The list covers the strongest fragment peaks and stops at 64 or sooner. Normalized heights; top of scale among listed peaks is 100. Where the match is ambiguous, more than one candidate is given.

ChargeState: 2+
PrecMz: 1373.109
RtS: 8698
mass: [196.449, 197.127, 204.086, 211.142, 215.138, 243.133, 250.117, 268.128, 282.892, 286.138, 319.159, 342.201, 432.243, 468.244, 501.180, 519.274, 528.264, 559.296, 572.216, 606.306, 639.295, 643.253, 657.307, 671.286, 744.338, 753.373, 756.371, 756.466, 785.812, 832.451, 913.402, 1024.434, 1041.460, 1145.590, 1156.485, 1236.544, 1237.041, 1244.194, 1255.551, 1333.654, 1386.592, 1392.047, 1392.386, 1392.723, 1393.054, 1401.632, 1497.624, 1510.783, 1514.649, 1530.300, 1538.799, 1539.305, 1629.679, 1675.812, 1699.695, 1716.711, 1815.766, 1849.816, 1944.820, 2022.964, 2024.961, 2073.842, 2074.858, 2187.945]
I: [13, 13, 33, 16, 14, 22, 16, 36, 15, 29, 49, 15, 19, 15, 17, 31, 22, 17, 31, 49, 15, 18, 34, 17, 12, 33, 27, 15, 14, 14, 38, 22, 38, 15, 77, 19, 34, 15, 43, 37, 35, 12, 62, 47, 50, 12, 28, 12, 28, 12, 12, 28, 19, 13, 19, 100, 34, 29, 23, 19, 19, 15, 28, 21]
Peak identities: 319.16: y3 +GDK, 432.24: y4 +L, 519.27: y5 +S, 606.31: y6 +S, 753.37: y7 +F, 913.40: y8 +C(+57.02), 1041.46: y9 +Q, 1156.49: y10 +D, 1255.55: y11 +V, 1386.59: y12 +M, 1514.65: y13 +Q, 1629.68: y14 +D, 1716.71: y15 +S, 1815.77: y16 +V, 1944.82: y17 +E, 1236.54: y22(2+), 1024.43: y9-NH3, 1497.62: y13-NH3, 1699.70: y15-NH3, 197.13: int. TL-H2O, 215.14: int. TL, 243.13: int. LE, 268.13: int. PST-H2O, 286.14: int. PST, 528.26: int. PSTLE, 657.31: int. PSTLEE, 1237.04: y22(2+) iso1
Proposed sequence: WSPSTLEEVSDQMVDQC(+57.02)FSSLGDK
Confidence: very high, 99%
Runners-up: none
Mods: carbamidomethylation on C17 | Formula: C116H177N29O44S2 | Theoretical neutral mass: 2744.1946 Da | Intensity explained: 54% | Bond coverage: 16 of 23 | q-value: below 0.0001 | Species: Sparus aurata | Stretches of unproven order: W1-S2, P3-E7, G22-K24

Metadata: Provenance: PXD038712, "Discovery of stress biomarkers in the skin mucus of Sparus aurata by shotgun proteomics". Species of origin: Sparus aurata. The sample: material: skin mucus; treatment: hypoxia. Digestion enzyme: trypsin. Tandem mass spectra were obtained on Q Exactive.